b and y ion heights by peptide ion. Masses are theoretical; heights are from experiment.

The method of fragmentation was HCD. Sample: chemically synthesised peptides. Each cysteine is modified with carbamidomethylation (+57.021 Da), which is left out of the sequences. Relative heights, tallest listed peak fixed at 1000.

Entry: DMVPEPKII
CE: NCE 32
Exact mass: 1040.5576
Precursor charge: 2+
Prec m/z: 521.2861
m/z,intensidade,atribuição
132.102,272,y(1)
245.186,41,y(2)
247.075,1000,b(2)
346.143,121,b(3)
348.718,294,y(6)²⁺
398.252,34,y(7)²⁺
470.334,700,y(4)
696.429,698,y(6)
795.497,63,y(7)
910.470,38,b(8)

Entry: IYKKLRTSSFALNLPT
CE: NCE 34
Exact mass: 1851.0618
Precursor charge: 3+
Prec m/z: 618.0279
m/z,intensidade,atribuição
120.066,11,y(1)
217.118,1000,y(2)
277.155,39,b(2)
330.202,26,y(3)
405.250,8,b(3)
533.345,8,b(4)
612.859,68,b(10)²⁺
646.429,8,b(5)
648.377,353,b(11)²⁺
704.919,210,b(12)²⁺
761.941,353,b(13)²⁺
775.435,5,y(7)
802.530,8,b(6)
818.483,82,b(14)²⁺
903.577,4,b(7)
1077.641,11,b(9)
1224.710,15,b(10)
1295.747,44,b(11)
1408.831,26,b(12)
1522.874,38,b(13)

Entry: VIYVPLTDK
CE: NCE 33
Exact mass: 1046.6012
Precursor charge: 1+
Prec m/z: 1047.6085
m/z,intensidade,atribuição
147.113,12,y(1)
213.160,245,b(2)
262.140,27,y(2)
363.187,182,y(3)
376.223,412,b(3)
475.292,59,b(4)
476.271,31,y(4)
572.344,16,b(5)
573.324,1000,y(5)
672.393,82,y(6)
835.456,58,y(7)

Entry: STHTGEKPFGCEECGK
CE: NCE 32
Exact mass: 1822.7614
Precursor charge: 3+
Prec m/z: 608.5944
m/z,intensidade,atribuição
147.113,244,y(1)
189.087,127,b(2)
204.134,198,y(2)
326.146,352,b(3)
364.165,200,y(3)
419.706,60,b(8)²⁺
427.194,191,b(4)
484.215,43,b(5)
542.215,467,y(9)²⁺
601.767,54,b(11)²⁺
606.263,104,y(10)²⁺
613.258,134,b(6)
622.250,77,y(5)
666.288,58,b(12)²⁺
699.295,412,y(12)²⁺
730.809,84,b(13)²⁺
741.353,144,b(7)
749.819,1000,y(13)²⁺
782.281,103,y(6)
818.348,263,y(14)²⁺
839.302,417,y(7)
986.371,161,y(8)
1083.423,467,y(9)

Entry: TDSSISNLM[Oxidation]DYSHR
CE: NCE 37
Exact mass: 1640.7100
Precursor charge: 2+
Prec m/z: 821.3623
m/z,intensidade,atribuição
175.119,634,y(1)
217.082,1000,b(2)
304.114,241,b(3)
312.178,219,y(2)
391.146,120,b(4)
399.210,249,y(3)
562.273,898,y(4)
677.300,403,y(5)
824.336,193,y(6)
937.420,159,y(7)
1051.463,64,y(8)
1138.495,376,y(9)
1251.579,38,y(10)

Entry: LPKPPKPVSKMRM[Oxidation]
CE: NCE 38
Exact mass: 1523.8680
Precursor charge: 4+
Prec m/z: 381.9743
m/z,intensidade,atribuição
166.053,405,y(1)
288.819,68,y(7)³⁺
291.149,53,y(4)²⁺
384.199,126,y(6)²⁺
396.219,222,y(10)³⁺
432.725,647,y(7)²⁺
453.195,283,y(3)
496.773,107,y(8)²⁺
545.299,213,y(9)²⁺
581.290,125,y(4)
593.825,735,y(10)²⁺
668.322,555,y(5)
767.390,153,y(6)
864.443,1000,y(7)
992.538,75,y(8)
1089.591,109,y(9)

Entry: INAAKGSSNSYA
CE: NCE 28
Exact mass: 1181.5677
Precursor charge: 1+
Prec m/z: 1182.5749
m/z,intensidade,atribuição
299.171,746,b(3)
370.208,636,b(4)
555.325,522,b(6)
642.357,434,b(7)
813.374,1000,y(8)
884.411,336,y(9)
1093.527,572,b(11)

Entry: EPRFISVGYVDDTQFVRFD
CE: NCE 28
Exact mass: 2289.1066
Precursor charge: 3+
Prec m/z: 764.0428
m/z,intensidade,atribuição
134.045,181,y(1)
227.103,105,b(2)
281.113,178,y(2)
437.214,1000,y(3)
525.274,183,b(9)²⁺
536.283,451,y(4)
683.351,899,y(5)
730.388,233,b(6)
829.457,233,b(7)
886.478,633,b(8)
912.457,235,y(7)
1005.508,364,b(17)²⁺
1049.542,583,b(9)
1142.511,878,y(9)
1148.610,172,b(10)
1241.580,238,y(10)

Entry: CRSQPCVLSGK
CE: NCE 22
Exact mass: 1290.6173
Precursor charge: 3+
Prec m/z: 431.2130
m/z,intensidade,atribuição
147.113,75,y(1)
202.629,33,y(4)²⁺
204.134,115,y(2)
252.163,21,y(5)²⁺
266.618,260,b(4)²⁺
291.166,296,y(3)
315.145,224,b(5)²⁺
380.705,956,y(7)²⁺
395.160,223,b(6)²⁺
404.171,20,b(3)
404.250,688,y(4)
444.694,154,b(7)²⁺
503.319,672,y(5)
532.230,1000,b(4)
663.349,277,y(6)
760.402,486,y(7)
789.313,93,b(6)
888.381,35,b(7)

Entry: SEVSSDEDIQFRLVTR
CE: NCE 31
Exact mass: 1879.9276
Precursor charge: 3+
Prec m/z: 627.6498
m/z,intensidade,atribuição
175.119,31,y(1)
217.082,411,b(2)
316.150,52,b(3)
403.182,18,b(4)
460.277,9,y(7)²⁺
516.819,86,y(8)²⁺
574.333,50,y(9)²⁺
638.854,140,y(10)²⁺
696.367,119,y(11)²⁺
739.884,290,y(12)²⁺
783.400,1000,y(13)²⁺
832.934,608,y(14)²⁺
897.455,9,y(15)²⁺